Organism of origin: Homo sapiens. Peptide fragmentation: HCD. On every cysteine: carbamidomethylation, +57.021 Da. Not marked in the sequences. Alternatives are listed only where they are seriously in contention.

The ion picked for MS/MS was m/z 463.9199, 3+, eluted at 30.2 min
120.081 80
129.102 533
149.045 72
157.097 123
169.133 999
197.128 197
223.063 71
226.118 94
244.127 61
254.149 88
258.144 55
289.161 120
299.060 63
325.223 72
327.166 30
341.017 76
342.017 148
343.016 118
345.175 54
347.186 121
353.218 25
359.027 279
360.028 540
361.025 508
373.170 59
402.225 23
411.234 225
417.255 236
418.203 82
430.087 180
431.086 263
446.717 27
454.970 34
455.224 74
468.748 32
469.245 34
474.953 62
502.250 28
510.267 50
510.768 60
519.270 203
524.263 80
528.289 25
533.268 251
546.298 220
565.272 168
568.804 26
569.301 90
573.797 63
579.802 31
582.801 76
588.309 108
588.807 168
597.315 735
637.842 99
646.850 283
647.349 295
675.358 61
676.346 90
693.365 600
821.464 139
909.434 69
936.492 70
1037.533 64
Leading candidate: PVGVTDKFENRK, 99%
Chemical formula: C61H100N18O19; Intensity explained: 62%; Neutral mass: 1388.738 Da; Order not fixed by the main ion series: N10-K12
Ions assigned:
ion	m/z
immonium F	120.081
y1-H2O+	129.102
int VG	157.097
a2+	169.133
b2+	197.128
int DK	244.127
b3+	254.149
int GVT	258.144
a4+	325.223
int TDK-H2O	327.166
int TDK	345.175
y5++	347.186
b4+	353.218
int GVTD	373.170
y6-H2O++	402.225
y6++	411.234
y3+	417.255
y7++	468.748
y8-H2O++	510.267
y8-H2O++ isotope	510.768
y8++	519.270
y4-H2O+	528.289
y4+	546.298
y9++	568.804
y10-H2O++	588.309
y10-NH3++	588.807
y10++	597.315
y11-H2O++	637.842
y11++	646.850
y11++ isotope	647.349
y5-H2O+	675.358
y5+	693.365
y6+	821.464
y7+	936.492
y8+	1037.533